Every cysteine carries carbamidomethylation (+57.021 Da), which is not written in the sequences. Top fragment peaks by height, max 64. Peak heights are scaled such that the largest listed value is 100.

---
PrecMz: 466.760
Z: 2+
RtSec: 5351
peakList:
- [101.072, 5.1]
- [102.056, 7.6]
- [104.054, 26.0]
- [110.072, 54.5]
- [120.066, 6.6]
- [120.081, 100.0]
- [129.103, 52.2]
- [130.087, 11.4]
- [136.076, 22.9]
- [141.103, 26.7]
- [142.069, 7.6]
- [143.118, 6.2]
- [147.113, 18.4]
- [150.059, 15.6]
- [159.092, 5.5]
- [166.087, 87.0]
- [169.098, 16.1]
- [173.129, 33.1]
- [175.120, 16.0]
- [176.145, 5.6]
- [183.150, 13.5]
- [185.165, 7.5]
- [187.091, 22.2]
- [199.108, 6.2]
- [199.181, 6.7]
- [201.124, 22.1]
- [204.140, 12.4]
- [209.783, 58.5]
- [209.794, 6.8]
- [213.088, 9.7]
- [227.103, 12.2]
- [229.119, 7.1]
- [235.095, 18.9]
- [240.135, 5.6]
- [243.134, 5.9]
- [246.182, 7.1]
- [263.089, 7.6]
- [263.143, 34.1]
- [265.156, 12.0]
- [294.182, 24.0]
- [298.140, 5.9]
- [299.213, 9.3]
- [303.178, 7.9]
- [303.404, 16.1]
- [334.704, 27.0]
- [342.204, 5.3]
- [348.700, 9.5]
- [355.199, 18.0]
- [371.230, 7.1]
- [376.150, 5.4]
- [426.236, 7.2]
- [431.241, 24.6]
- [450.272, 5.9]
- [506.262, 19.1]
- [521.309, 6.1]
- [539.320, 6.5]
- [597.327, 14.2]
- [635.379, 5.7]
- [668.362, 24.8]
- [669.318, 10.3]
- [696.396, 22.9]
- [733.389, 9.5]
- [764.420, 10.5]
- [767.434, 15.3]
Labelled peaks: y1 +F 166.087 | y2 +V 265.156 | y5 +KIE 635.379 | y6 +E 764.420 | y7^2+ +P 431.241 | b2 +AP 169.098 | b3 +E 298.140 | b4 +K 426.236 | b5 +I 539.320 | b6 +E 668.362 | b7 +V 767.434 | b5-H2O 521.309 | a2 141.103 | int IEV 342.204 | int PEK 355.199 | int EKI 371.230 | int PEKIE 597.327 | int PEKIEV 696.396 | imm. E 102.056 | imm. F 120.081
Assignment: APEKIEVF
Confidence: 99%
Modifications: none
Elemental formula: C44H69N9O13
Calculated mass: 931.5015 Da
Share of listed intensity explained: 38%
Cleavages seen: 7 of 7
Termini: one end was not made by the enzyme

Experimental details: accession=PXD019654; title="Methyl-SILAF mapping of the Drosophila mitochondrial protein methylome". The sample was obtained from Drosophila melanogaster. The enzyme used for digestion was trypsin. Fragmented by HCD.